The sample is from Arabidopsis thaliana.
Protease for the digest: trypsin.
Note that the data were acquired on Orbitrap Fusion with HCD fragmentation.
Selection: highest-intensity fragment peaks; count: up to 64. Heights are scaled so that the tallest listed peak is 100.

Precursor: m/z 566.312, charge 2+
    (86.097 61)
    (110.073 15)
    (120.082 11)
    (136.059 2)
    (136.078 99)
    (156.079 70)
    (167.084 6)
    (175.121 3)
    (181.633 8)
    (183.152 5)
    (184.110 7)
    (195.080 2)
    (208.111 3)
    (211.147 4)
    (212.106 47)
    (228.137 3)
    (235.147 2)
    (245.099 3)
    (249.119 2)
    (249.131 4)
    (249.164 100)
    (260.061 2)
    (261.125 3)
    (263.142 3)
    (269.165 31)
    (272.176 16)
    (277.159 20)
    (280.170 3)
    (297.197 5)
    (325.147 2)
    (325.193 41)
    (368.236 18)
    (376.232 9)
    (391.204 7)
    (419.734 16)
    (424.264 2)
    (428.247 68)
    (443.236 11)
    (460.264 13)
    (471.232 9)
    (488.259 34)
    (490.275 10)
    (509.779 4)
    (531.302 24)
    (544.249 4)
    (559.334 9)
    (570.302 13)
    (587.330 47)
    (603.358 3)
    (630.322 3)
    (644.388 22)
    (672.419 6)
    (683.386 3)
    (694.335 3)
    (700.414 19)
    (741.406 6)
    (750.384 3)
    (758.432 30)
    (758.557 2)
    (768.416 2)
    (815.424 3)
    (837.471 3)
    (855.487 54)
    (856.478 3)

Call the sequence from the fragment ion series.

Precursor (2+) at m/z 566.312: neutral mass 1130.609 Da.

y series from the C-terminal end, starting value H2O + H+ (19.018):
y1 156.079: +137.061 = H
y2 269.165: +113.086 = L/I
y3 368.236: +99.071 = V
y4 531.302: +163.066 = Y
y5 644.388: +113.086 = L/I
y6 758.432: +114.044 = N
y7 855.487: +97.055 = P
Subtract the last y ion from the whole peptide (MH+): 276.13 = possibly E + F, or L/I + Y (order not shown)

Stepping through the b ions from the N-terminus, beginning from a proton (1.007):
b2 277.159: +276.152 = possibly L/I + Y (order not shown)
b4 488.259: +211.100 = possibly N + P (order not shown)

So far the sequence reads {276.152}PNLYVLH, with masses in place of the unread parts. Each L may be isoleucine.

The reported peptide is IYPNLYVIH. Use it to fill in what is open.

276.152: IY, 276.147 by calculation
Its calculated mass is 1130.612 Da, and the precursor gives 1130.609.

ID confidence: 99%
Marked peaks: Imm-L/I at 86.097; Imm-H at 110.073; Imm-Y at 136.078; y1 at 156.079; int(PN-CO) at 184.110; int(PN) at 212.106; int(NL) at 228.137; int(YV-CO) at 235.147; a2 at 249.164; int(YP) at 261.125; int(YV) at 263.142; y2 at 269.165; b2 at 277.159; int(PNL) at 325.193; y3 at 368.236; int(LYV) at 376.232; int(NLY) at 391.204; y7-NH3++ at 419.734; y7++ at 428.247; a4 at 460.264; b4-NH3 at 471.232; b4 at 488.259; int(NLYV) at 490.275; y8++ at 509.779; y4 at 531.302; int(PNLYV) at 587.330; y5 at 644.388; int(PNLYVI) at 700.414; y6-NH3 at 741.406; y6 at 758.432; y7 at 855.487